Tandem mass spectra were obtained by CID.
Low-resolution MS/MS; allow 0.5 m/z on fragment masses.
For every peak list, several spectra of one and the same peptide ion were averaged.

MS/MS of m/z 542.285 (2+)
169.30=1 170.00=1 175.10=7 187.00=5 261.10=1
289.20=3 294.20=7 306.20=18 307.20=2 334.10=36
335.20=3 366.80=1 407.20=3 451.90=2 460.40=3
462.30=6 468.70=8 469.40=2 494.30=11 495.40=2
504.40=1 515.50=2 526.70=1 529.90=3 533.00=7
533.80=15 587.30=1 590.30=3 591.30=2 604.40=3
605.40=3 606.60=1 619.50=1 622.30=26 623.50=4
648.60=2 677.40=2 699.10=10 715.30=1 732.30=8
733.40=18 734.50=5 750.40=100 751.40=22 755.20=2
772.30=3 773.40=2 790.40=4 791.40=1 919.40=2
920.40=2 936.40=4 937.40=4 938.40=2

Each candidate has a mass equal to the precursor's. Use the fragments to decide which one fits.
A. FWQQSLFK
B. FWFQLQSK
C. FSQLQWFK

FWQQSLFK, listed as A. Matched b and y ions: 13 for A, 5 for B and 6 for C.

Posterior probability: 99%
Fragment annotation: 294.20 y2; 306.20 a2; 334.10 b2; 407.20 y3; 462.30 b3; 468.70 y7++; 494.30 y4; 495.40 y4 13C; 590.30 b4; 604.40 y5-H2O; 605.40 y5-NH3; 606.60 y5-NH3 13C; 622.30 y5; 732.30 y6-H2O; 733.40 y6-NH3; 734.50 y6-NH3 13C; 750.40 y6; 751.40 y6 13C; 772.30 b6-H2O; 790.40 b6; 791.40 b6 13C; 936.40 y7; 937.40 b7; 938.40 b7 13C